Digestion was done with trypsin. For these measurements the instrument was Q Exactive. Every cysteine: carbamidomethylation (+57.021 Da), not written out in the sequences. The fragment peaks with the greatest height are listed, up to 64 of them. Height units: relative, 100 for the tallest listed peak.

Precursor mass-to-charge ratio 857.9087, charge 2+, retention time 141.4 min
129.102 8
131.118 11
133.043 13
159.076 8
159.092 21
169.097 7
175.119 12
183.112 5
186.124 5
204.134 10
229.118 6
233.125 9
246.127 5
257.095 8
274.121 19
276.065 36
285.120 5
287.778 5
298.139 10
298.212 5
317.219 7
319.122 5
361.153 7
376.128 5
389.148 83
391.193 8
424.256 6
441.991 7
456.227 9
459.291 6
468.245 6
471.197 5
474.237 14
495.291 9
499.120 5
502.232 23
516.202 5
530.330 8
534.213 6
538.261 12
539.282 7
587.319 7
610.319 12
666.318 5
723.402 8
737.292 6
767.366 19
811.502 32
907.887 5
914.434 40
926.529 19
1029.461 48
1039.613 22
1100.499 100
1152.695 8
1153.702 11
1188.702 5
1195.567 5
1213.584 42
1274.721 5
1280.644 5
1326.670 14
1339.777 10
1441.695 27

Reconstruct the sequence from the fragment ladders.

The neutral mass calculated from the precursor m/z 857.9087 and charge 2+ is 1713.803 Da.

y ions read from the C-terminal end; the starting point is water plus a proton (19.018):
y1 175.119: +156.101 = R
y3 391.193: +216.074 = perhaps D + T, or E + S (order unknown)
y4 538.261: +147.068 = F
y5 666.318: +128.057 = Q
y6 767.366: +101.048 = T
y7 914.434: +147.068 = F
y8 1029.461: +115.027 = D
y9 1100.499: +71.038 = A
y10 1213.584: +113.085 = L/I
y11 1326.670: +113.086 = L/I
y12 1441.695: +115.025 = D
Last y ion to MH+: 273.12 = perhaps C(+57.02) + L/I, or S + W (order unknown)

For the b series, read from the N-terminus and start from a proton (1.007):
b2 274.121: +273.114 = perhaps C(+57.02) + L/I, or S + W (order unknown)
b3 389.148: +115.027 = D
b4 502.232: +113.084 = L/I

That gives [273.114 Da]DLLADFTQF[216.074 Da]R; these steps do not settle the rest. Mass does not tell L from I, so L stands for either.

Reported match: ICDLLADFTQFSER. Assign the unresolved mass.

273.114: IC(+57.02), 273.115 by calculation
216.074: SE, 216.075 by calculation
The whole peptide comes to 1713.803 Da, against 1713.803 measured.

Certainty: 99%
What each peak is: [(133.043, "imm(C(cam))"), (175.119, "y1"), (229.118, "int(DL)"), (246.127, "a2"), (274.121, "b2"), (276.065, "int(CD)"), (298.212, "int(LLA)"), (361.153, "a3"), (389.148, "b3"), (391.193, "y3"), (474.237, "a4"), (502.232, "b4"), (538.261, "y4"), (666.318, "y5"), (767.366, "y6"), (914.434, "y7"), (1029.461, "y8"), (1100.499, "y9"), (1195.567, "y10-18"), (1213.584, "y10"), (1326.670, "y11"), (1441.695, "y12")]
Probably co-isolated: ASGCWLLDPALAAALGK (2+), giving b2 159.076, y2 204.134, y3 317.219, b4 376.128, y5 459.291, y6 530.330, y9 811.502, y10 926.529, y11 1039.613, y12 1152.695